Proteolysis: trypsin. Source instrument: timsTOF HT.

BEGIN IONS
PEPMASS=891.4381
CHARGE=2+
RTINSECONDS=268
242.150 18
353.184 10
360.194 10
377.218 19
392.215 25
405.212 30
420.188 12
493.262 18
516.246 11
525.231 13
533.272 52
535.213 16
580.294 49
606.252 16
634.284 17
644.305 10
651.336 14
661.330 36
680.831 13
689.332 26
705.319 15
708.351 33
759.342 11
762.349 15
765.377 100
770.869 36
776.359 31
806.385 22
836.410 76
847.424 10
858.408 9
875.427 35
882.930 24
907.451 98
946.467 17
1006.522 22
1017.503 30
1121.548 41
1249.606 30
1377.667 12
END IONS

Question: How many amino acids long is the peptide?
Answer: 19 residues long.

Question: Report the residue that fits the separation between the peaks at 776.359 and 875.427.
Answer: The match is valine (V): gap 99.068, residue mass 99.068.

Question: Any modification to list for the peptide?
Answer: Nope.

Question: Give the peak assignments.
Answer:
  242.150 b3+
  377.218 a4+
  392.215 y4+
  405.212 b4+
  420.188 YQQ internal
  493.262 y5+
  516.246 b5-NH3+
  533.272 b5+
  535.213 YQQD internal
  580.294 y6+
  644.305 b6-NH3+
  651.336 y7+
  661.330 b6+
  689.332 y15++
  708.351 y8+
  759.342 b7-NH3+
  762.349 y16-NH3++
  765.377 y9+
  770.869 y16++
  776.359 b7+
  806.385 y17++
  836.410 y10+
  858.408 b8-NH3+
  875.427 b8+
  882.930 prec-NH3++
  907.451 y11+
  946.467 b9+
  1006.522 y12+
  1017.503 b10+
  1121.548 y13+
  1249.606 y14+
  1377.667 y15+

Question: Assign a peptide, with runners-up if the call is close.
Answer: GIAYQQDVAAGGASTGSTK (confidence 0.99)

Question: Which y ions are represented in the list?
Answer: y4, y5, y6, y7, y8, y9, y10, y11, y12, y13, y14, y15, y16 and y17.

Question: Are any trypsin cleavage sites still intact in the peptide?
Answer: No.